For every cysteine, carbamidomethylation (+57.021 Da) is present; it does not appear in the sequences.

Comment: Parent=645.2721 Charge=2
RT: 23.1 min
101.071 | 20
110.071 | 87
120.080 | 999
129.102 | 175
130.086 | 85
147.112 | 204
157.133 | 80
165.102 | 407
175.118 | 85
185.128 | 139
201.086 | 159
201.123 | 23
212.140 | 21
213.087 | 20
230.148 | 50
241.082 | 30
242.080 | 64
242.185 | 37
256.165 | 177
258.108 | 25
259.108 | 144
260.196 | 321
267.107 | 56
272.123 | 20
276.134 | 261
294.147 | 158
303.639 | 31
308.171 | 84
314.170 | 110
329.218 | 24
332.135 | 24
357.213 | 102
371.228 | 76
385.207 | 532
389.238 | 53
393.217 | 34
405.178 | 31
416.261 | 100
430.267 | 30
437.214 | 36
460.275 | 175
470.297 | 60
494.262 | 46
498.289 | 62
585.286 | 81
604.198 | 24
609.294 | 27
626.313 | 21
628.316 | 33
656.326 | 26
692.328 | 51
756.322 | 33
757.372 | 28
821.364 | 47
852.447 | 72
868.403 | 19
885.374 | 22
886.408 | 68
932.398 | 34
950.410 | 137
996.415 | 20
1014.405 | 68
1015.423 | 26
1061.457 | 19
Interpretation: FQEEM(+15.99)DTVM(+15.99)K
Posterior probability: 0.99
PTMs: oxidation on M5 and oxidation on M9 | Molecular formula: C53H84N12O21S2 | Theoretical neutral mass: 1288.5315 Da | Explained intensity: 43% | Bonds covered: 8 of 9 | Protein match: Nucleolar GTP-binding protein 2 (GNL2, Q13823) | Order taken from the database: F1-Q2
Labelled peaks: 101.071 -> imm(Q), 120.080 -> imm(F), 129.102 -> y1-H2O, 130.086 -> y1-NH3, 147.112 -> y1, 230.148 -> y2-CH4SO, 259.108 -> b2-NH3, 276.134 -> b2, 294.147 -> y2, 329.218 -> y3-CH4SO, 393.217 -> y3, 405.178 -> b3, 430.267 -> y4-CH4SO, 494.262 -> y4, 609.294 -> y5, 692.328 -> y6-CH4SO, 756.322 -> y6, 821.364 -> y7-CH4SO, 885.374 -> y7, 932.398 -> b8-CH4SO, 950.410 -> y8-CH4SO, 996.415 -> b8, 1014.405 -> y8

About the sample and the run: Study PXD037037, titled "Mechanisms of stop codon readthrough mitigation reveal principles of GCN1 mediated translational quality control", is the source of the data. Species listed for the study: Caenorhabditis elegans and Homo sapiens. The enzyme used for digestion was trypsin. For these measurements the instrument was Q Exactive HF and fragmentation was done by HCD.